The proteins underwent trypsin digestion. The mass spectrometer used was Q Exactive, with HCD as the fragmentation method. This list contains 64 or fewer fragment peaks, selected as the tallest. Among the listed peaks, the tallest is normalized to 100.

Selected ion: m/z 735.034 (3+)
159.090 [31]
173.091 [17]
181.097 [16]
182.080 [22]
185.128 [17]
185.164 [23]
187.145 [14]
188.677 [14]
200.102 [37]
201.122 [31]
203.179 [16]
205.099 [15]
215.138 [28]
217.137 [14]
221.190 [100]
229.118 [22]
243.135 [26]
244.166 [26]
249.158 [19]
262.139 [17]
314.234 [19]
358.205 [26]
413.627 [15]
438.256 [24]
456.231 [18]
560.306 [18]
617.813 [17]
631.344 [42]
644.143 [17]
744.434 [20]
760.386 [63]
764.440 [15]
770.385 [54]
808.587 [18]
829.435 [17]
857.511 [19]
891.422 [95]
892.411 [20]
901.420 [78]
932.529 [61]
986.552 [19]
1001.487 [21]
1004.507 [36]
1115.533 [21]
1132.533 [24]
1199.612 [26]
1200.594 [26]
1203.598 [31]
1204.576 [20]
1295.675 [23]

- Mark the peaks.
  262.139 y2; 456.231 b5; 560.306 y5; 631.344 y6; 760.386 y7; 770.385 b8; 891.422 y8; 901.420 b9; 1004.507 y9; 1115.533 y10-NH3; 1199.612 b12; 1203.598 y11

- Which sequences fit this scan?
  IPGGMISNMVAQLMEANALDK
Reliability: 99%

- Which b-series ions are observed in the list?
  b5, b8, b9 and b12.